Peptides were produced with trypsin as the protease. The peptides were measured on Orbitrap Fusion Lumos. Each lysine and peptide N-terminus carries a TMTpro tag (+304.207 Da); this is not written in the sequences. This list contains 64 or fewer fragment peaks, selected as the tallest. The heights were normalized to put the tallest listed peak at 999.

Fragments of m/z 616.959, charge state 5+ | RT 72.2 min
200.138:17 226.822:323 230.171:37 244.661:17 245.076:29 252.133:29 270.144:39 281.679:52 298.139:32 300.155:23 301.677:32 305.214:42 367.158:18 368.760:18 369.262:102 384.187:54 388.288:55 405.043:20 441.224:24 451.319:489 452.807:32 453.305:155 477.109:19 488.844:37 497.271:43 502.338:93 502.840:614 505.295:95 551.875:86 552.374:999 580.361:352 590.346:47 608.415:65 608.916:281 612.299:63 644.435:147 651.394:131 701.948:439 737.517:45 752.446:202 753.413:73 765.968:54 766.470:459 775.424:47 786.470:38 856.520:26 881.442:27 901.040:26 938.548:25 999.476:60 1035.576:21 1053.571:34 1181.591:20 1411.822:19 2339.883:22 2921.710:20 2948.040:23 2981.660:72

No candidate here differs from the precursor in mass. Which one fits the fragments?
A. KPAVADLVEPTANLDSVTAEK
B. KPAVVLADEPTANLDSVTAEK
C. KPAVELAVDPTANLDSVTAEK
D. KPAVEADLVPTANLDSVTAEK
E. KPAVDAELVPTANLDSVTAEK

Choice B (KPAVVLADEPTANLDSVTAEK). The b and y ion matches total 14 for A, 17 for B, 13 for C, 13 for D and 13 for E.

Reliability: firm, 99%
Fragment matches: 451.32 = y1, 580.36 = y2, 651.39 = y3, 752.45 = y4, 938.55 = y6, 1053.57 = y7, 775.42 = y12++, 737.52 = b1, 369.26 = b1++, 453.31 = b3++, 502.84 = b4++, 552.37 = b5++, 608.92 = b6++, 644.44 = b7++, 701.95 = b8++, 766.47 = b9++, 901.04 = b12++, 281.68 = y2-H2O++, 856.52 = b11-H2O++, 245.08 = internal DE, 252.13 = internal PTA-H2O, 270.14 = internal PTA, 300.16 = internal LAD, 384.19 = internal PTAN, 497.27 = internal PTANL, 612.30 = internal PTANLD, 305.21 = intact tag